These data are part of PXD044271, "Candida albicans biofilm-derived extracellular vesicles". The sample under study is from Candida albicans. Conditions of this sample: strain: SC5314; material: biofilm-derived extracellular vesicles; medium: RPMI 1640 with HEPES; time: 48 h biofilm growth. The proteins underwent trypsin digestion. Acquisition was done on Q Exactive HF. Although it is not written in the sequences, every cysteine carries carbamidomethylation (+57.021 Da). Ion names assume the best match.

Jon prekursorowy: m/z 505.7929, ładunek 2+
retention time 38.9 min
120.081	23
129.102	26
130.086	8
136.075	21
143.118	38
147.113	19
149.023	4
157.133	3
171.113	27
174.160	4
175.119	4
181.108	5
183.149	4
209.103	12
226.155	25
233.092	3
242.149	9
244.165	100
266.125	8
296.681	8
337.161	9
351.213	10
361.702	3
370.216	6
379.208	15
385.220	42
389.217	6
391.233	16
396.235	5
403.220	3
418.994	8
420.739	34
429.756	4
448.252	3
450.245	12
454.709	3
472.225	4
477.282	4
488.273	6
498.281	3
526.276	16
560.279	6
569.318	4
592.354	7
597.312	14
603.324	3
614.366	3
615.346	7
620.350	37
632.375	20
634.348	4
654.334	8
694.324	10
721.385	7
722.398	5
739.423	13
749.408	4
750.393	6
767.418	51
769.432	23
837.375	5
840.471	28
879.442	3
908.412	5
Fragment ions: [(147.113, "y1 +K"), (244.165, "y2 +P"), (391.233, "y3 +F"), (632.375, "y5 +QL"), (769.432, "y6 +H"), (385.220, "y6(2+)"), (840.471, "y7 +A"), (420.739, "y7(2+)"), (477.282, "y8(2+) +L"), (171.113, "b2 +GL"), (242.149, "b3 +A"), (379.208, "b4 +H"), (620.350, "b6 +QL"), (767.418, "b7 +F"), (129.102, "y1-H2O"), (130.086, "y1-NH3"), (226.155, "y2-H2O"), (615.346, "y5-NH3"), (603.324, "b6-NH3"), (749.408, "b7-H2O"), (750.393, "b7-NH3"), (143.118, "a2"), (351.213, "a4"), (592.354, "a6"), (739.423, "a7"), (181.108, "internal AH-CO"), (209.103, "internal AH"), (266.125, "internal HQ"), (337.161, "internal AHQ"), (389.217, "internal QLF"), (450.245, "internal LAHQ"), (526.276, "internal HQLF"), (120.081, "F immonium")]
Match: GLAHQLFPK
Confidence: 99%
Competing matches: n/a
Modified residues: none; Calculated monoisotopic mass: 1009.5709 Da; Precursor mass error: +0.3 ppm; Share of listed intensity explained: 79%; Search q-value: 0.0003; Protein: Lysophospholipase (PLB4.5, A0A1D8PGF0); Protein positions: 254-262; Measured neutral mass: 1009.571 Da; Stretches of unproven order: Q5-L6